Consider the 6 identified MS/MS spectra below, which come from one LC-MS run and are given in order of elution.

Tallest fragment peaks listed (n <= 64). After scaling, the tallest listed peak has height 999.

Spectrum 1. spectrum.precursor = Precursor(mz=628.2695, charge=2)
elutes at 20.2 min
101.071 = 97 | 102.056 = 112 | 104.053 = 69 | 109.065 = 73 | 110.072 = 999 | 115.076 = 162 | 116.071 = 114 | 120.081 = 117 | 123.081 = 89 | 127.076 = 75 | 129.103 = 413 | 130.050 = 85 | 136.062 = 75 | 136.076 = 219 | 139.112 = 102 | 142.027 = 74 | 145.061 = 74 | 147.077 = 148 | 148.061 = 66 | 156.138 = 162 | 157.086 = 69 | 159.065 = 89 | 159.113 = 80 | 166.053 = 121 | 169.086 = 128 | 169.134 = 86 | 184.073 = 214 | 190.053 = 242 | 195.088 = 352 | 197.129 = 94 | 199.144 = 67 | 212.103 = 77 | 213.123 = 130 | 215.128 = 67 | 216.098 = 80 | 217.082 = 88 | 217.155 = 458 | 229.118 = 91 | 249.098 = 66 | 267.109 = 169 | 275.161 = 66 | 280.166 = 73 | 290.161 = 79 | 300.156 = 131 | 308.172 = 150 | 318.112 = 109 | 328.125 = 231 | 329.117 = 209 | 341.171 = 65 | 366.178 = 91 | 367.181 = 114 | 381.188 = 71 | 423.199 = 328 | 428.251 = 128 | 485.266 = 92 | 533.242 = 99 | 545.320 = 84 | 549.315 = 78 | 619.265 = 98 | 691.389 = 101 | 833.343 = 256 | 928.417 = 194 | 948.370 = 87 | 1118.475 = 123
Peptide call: HGIDPTGSYHGD, 90%
Calculated monoisotopic mass: 1254.5265 Da
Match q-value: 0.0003
Neutral mass: 1254.524 Da
Fragment ions: 328.125: y3 | 833.343: y8 | 948.370: y9 | 1118.475: y11 | 195.088: b2 | 308.172: b3 | 423.199: b4 | 928.417: b9 | 533.242: b10^2 | 290.161: b3-18 | 619.265: parent-18^2 | 110.072: H immonium | 136.076: Y immonium

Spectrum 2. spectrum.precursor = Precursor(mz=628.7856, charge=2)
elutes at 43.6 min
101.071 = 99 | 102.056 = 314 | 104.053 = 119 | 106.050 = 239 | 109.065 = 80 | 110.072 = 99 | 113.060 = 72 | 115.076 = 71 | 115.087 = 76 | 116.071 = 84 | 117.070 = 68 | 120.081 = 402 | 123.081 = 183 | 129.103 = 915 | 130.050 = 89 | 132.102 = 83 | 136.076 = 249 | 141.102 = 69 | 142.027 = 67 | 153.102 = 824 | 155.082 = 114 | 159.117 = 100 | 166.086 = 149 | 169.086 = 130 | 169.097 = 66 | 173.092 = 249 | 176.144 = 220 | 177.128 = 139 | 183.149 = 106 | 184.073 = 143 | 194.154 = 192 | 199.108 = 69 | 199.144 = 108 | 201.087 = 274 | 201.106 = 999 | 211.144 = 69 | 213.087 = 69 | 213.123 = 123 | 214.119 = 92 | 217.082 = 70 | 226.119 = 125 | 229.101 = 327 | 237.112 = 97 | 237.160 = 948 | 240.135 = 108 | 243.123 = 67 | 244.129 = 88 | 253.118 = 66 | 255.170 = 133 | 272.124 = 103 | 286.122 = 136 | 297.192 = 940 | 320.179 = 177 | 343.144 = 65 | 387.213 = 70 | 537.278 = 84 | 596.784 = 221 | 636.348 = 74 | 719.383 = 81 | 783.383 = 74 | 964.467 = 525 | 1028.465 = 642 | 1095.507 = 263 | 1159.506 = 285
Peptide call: PMGGMM[+15.9949]VRQSF, 95%
Calculated monoisotopic mass: 1255.5512 Da
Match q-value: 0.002
Neutral mass: 1255.557 Da
Fragment ions: 166.086: y1 | 253.118: y2 | 537.278: y4 | 636.348: y5 | 783.383: y6 | 1028.465: y9 | 1159.506: y10 | 229.101: b2 | 286.122: b3 | 343.144: b4 | 719.383: y6-64 | 964.467: y9-64 | 1095.507: y10-64 | 201.106: a2 | 596.784: parent-64^2 | 101.071: Q immonium | 104.053: M immonium | 120.081: F immonium

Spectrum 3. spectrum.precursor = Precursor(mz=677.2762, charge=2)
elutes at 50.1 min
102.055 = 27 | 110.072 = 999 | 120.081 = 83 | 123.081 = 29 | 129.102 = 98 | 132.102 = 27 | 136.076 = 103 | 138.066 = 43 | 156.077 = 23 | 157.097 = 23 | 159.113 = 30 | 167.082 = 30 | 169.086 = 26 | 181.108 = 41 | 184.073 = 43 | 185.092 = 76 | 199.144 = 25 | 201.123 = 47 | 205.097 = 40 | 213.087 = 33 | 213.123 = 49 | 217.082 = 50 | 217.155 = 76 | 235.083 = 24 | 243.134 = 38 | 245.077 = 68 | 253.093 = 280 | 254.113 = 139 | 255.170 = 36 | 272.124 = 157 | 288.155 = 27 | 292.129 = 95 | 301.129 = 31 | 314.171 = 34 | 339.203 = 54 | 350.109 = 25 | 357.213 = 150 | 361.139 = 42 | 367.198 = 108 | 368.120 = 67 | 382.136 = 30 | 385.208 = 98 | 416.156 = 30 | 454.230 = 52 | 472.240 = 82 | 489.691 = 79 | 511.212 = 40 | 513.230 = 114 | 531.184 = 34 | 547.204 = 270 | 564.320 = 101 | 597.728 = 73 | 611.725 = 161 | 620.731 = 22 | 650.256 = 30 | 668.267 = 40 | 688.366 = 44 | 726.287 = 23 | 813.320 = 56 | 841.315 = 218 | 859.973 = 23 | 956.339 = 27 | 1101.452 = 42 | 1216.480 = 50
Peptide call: HDDYFYHDEL, 99%
Calculated monoisotopic mass: 1352.5309 Da
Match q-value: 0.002
Neutral mass: 1352.538 Da
Fragment ions: 132.102: y1 | 513.230: y4 | 1101.452: y8 | 1216.480: y9 | 253.093: b2 | 368.120: b3 | 531.184: b4 | 841.315: b6 | 489.691: b7^2 | 547.204: b8^2 | 611.725: b9^2 | 243.134: y2-18 | 235.083: b2-18 | 350.109: b3-18 | 813.320: a6 | 668.267: parent-18^2 | 217.082: int. DE-28 | 245.077: int. DE | 301.129: int. YH | 382.136: int. HDE | 416.156: int. YHD | 102.055: E immonium | 110.072: H immonium | 120.081: F immonium | 136.076: Y immonium

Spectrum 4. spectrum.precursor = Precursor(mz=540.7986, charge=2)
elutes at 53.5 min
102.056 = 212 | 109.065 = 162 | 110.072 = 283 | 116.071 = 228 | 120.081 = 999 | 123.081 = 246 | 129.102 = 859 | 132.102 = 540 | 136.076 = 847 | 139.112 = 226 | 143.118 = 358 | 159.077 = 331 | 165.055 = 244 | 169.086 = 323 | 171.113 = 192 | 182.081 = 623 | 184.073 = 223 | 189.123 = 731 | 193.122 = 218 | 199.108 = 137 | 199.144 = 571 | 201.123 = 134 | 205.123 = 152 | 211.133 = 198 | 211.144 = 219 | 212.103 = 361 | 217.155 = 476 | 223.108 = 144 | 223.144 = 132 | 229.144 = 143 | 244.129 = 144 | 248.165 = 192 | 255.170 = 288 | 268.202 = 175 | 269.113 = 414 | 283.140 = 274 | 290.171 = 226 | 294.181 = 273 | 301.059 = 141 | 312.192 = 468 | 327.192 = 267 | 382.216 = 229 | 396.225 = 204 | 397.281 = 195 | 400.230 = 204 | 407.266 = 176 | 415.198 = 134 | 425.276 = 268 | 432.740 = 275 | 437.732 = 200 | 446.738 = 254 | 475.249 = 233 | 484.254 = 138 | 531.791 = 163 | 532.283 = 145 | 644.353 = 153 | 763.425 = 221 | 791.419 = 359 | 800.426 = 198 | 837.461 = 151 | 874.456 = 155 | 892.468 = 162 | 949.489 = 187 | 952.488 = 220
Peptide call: KDRPFFTGL, 99%
Calculated monoisotopic mass: 1079.5764 Da
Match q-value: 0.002
Neutral mass: 1079.583 Da
Fragment ions: 132.102: y1 | 189.123: y2 | 290.171: y3 | 837.461: y7 | 952.488: y8 | 244.129: b2 | 400.230: b3 | 644.353: b5 | 791.419: b6 | 892.468: b7 | 446.738: b7^2 | 949.489: b8 | 475.249: b8^2 | 171.113: y2-18 | 382.216: b3-18 | 874.456: b7-18 | 437.732: b7-18^2 | 763.425: a6 | 531.791: parent-18^2 | 532.283: parent-17^2 | 120.081: F immonium

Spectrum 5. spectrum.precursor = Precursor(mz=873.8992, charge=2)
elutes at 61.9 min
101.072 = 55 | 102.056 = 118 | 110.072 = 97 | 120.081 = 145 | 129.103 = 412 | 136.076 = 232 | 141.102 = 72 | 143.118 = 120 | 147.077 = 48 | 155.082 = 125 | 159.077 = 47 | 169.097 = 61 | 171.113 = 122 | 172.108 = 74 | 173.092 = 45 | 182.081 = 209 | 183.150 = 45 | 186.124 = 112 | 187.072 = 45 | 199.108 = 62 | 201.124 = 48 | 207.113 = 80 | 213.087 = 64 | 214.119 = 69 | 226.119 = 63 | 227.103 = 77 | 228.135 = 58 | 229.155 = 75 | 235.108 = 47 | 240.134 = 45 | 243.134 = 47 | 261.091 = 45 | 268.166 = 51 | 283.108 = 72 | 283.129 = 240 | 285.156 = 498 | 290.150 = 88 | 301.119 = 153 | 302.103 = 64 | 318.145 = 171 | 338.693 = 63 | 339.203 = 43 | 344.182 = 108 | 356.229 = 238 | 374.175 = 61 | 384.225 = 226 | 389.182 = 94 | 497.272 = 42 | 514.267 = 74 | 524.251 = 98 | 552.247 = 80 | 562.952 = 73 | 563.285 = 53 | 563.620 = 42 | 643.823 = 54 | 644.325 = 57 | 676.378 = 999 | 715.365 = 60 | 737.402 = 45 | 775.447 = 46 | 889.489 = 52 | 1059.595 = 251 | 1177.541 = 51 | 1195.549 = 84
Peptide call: AYPGYPVGSGVEGTETY, 90%
Calculated monoisotopic mass: 1745.7784 Da
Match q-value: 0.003
Neutral mass: 1745.784 Da
Fragment ions: 182.081: y1 | 283.129: y2 | 1195.549: y12 | 235.108: b2 | 389.182: b4 | 552.247: b5 | 207.113: a2 | 524.251: a5 | 102.056: E immonium | 136.076: Y immonium

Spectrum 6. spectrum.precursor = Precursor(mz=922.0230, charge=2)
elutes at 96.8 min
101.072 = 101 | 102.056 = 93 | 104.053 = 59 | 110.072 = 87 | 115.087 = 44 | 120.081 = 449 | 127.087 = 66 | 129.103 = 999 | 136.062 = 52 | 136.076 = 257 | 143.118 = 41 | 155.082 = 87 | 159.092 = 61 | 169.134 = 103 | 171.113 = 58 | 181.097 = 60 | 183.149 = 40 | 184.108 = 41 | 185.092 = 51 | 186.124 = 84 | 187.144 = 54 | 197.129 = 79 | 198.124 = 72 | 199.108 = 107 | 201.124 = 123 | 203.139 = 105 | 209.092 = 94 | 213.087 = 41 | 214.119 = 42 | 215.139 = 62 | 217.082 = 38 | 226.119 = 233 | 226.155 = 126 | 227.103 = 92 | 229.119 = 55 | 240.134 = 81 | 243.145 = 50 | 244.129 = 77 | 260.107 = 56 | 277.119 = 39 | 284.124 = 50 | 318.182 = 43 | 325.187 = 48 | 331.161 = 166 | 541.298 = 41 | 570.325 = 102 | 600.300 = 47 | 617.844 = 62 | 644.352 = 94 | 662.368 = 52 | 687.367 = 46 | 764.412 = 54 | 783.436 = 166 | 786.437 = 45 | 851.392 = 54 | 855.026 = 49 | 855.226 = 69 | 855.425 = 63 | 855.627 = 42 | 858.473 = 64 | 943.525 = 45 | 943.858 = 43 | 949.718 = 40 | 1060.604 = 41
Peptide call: NVKQVDVPTLTGAFGILA, 90%
Calculated monoisotopic mass: 1842.0251 Da
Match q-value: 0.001
Neutral mass: 1842.031 Da
Fragment ions: 203.139: y2 | 1060.604: y11 | 214.119: b2 | 783.436: b7 | 662.368: b13^2 | 764.412: b15^2 | 325.187: b3-17 | 617.844: b12-18^2 | 186.124: a2 | 101.072: Q immonium | 120.081: F immonium

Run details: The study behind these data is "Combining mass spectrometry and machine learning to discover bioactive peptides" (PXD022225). Sample: Mus musculus. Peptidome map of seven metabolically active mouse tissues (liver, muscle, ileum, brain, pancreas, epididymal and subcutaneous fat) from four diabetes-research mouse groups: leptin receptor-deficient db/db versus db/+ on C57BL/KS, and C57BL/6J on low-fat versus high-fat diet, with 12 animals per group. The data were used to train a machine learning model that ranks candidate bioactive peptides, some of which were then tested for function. The spectra come from peptides that were not subjected to protease digestion. For these spectra the fragmentation method was HCD.